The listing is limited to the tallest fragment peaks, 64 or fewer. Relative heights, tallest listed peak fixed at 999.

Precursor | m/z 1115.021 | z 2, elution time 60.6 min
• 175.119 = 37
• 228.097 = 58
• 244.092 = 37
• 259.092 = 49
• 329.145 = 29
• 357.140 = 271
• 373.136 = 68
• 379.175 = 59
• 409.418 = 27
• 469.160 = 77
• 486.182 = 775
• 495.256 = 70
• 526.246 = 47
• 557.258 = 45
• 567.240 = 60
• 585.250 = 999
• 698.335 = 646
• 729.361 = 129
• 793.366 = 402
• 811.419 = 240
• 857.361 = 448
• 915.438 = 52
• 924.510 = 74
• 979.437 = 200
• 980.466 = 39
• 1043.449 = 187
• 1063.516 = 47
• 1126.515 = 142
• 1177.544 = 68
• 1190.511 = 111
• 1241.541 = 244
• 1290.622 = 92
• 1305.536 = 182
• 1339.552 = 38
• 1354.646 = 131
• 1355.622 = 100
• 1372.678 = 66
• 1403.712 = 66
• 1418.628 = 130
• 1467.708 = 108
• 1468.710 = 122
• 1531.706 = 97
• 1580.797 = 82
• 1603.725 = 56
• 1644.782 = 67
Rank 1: (ac)-ANEEVILLDFWPSM(ox)FGM(ox)R, probability 99%
Intensity explained: 87%
Bonds covered: 13 of 17
Annotation: y1 175.119; b2 228.097; int NE 244.092; int EE 259.092; a3 329.145; b3 357.140; int NEE 373.136; y3 379.175; b4-NH3 469.160; b4 486.182; y4 526.246; a5 557.258; b5-H2O 567.240; b5 585.250; b6 698.335; y7-CH4SO 793.366; b7 811.419; y7 857.361; b8 924.510; y8-CH4SO 979.437; y8 1043.449; y9-CH4SO 1126.515; y9 1190.511; y10-CH4SO 1241.541; y10 1305.536; b11 1372.678; y11 1418.628; y12-CH4SO 1467.708; y12-CH4SO M+1 1468.710; y12 1531.706; y13-CH4SO 1580.797; y13 1644.782

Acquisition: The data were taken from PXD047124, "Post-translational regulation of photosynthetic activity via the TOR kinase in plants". Species: Nicotiana benthamiana. Sample conditions: material: leaf; treatment: biotin labelling; time: 30 min; extract: streptavidin enrichment of biotinylated proteins. Peptides were generated by digestion with trypsin. Mass spectrometer: Q Exactive. Fragmentation method: HCD.